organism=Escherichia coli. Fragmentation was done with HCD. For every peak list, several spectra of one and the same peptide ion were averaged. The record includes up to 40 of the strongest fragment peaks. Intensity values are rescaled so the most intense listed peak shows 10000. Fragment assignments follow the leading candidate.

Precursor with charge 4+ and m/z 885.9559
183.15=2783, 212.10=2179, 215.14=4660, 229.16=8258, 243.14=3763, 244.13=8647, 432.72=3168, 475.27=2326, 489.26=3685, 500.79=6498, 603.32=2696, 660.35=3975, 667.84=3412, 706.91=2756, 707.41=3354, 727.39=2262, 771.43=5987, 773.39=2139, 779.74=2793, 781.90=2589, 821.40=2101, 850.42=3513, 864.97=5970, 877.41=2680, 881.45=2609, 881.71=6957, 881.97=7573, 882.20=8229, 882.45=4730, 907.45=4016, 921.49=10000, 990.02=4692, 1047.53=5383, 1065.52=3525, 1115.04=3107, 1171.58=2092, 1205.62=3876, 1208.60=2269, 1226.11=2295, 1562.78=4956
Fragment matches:
| m/z | ion |
|---|---|
| 500.79 | y8++ |
| 706.91 | y12++ |
| 771.43 | y13++ |
| 921.49 | y15++ |
| 990.02 | y16++ |
| 660.35 | y16+++ |
| 1047.53 | y17++ |
| 1226.11 | y20++ |
| 243.14 | b2+ |
| 727.39 | b6+ |
| 432.72 | b7++ |
| 489.26 | b8++ |
| 1205.62 | b10+ |
| 603.32 | b10++ |
| 667.84 | b11++ |
| 1562.78 | b13+ |
| 781.90 | b13++ |
| 850.42 | b14++ |
| 907.45 | b15++ |
| 215.14 | a2+ |
| 881.45 | prec-H2O++++ |
| 881.71 | prec-NH3++++ |
| 707.41 | y12++ 13C |
| 881.97 | prec-NH3++++ 13C |
Possible sequences:
- LEVNRDHLLDELDHNWEVLAEPIQTVMRR | 99%
PTMs: none
Chemical formula: C154H246N46O48S
Calculated mass: 3539.7943 Da
Bonds covered: 14 of 28
Species: Escherichia coli
Order not shown by the fragments: L1-E2, V3-D6, V18-E21, P22-R29